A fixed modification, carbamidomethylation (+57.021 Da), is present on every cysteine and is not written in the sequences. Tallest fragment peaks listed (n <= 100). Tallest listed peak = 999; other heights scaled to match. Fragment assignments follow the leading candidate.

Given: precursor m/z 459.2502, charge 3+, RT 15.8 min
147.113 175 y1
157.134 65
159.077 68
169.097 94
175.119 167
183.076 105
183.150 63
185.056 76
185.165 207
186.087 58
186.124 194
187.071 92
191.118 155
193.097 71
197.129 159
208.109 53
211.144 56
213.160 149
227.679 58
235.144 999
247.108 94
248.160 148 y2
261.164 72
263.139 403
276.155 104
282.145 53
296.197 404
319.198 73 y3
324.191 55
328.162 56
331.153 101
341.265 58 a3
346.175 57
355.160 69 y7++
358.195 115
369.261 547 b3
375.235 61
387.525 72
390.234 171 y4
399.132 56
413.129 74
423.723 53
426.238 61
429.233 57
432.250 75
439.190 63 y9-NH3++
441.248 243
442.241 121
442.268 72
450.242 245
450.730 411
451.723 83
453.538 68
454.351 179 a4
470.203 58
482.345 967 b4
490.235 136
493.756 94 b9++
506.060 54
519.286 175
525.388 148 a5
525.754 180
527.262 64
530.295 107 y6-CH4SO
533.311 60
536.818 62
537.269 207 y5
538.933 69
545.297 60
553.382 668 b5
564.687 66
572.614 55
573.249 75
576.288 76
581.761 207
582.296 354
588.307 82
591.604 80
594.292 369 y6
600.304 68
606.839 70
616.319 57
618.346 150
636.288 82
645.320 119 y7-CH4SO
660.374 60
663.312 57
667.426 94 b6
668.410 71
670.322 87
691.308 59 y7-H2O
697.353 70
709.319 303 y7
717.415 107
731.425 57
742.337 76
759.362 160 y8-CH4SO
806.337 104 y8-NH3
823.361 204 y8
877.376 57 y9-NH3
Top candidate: RVLIANN[Deamidated]GM[Oxidation]AATK [0.99]
PTMs: deamidation on N7 and oxidation on M9 | Bond coverage: 10 of 12 | Protein match: Acetyl-CoA carboxylase ACC1 (ACC1, S8FE00) | Position in protein: 342-354 | Protein's organism: Toxoplasma gondii | Measured neutral mass: 1374.729 Da | Order taken from the database: R1-L3

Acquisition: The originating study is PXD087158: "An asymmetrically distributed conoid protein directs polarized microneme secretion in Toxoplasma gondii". Species sampled: Toxoplasma gondii ME49. Experimental condition: extract: streptavidin enrichment of biotinylated proteins, in-gel tryptic digest. The proteins were cleaved with trypsin.